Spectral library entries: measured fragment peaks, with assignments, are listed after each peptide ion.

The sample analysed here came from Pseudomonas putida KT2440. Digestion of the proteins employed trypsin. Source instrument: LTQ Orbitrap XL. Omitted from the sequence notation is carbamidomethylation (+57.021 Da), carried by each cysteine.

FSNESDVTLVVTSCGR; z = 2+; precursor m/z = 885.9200
129.102: 12
210.024: 32
244.093: 37 (int NE)
336.138: 24
392.214: 11
470.273: 12
478.193: 6 (b4)
479.201: 15 (y4)
580.250: 46 (y5)
679.317: 70 (y6)
778.387: 64 (y7)
876.448: 34
891.475: 39 (y8)
992.517: 100 (y9)
1091.578: 28 (y10)
1196.572: 32
1206.619: 30 (y11)
1293.653: 52 (y12)
Conf.: 99%

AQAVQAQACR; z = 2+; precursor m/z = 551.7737
84.081: 5
89.071: 30
110.072: 5
129.102: 11
166.050: 2
175.119: 9 (y1)
183.076: 33 (b2-NH3)
200.102: 100 (b2)
245.075: 6
271.139: 85 (b3)
299.172: 3 (int QAV)
370.208: 3 (b4)
406.187: 6 (y3)
534.244: 23 (y4)
544.315: 16
605.281: 42 (y5)
733.338: 80 (y6)
832.406: 36 (y7)
903.445: 81 (y8)
Conf.: 99%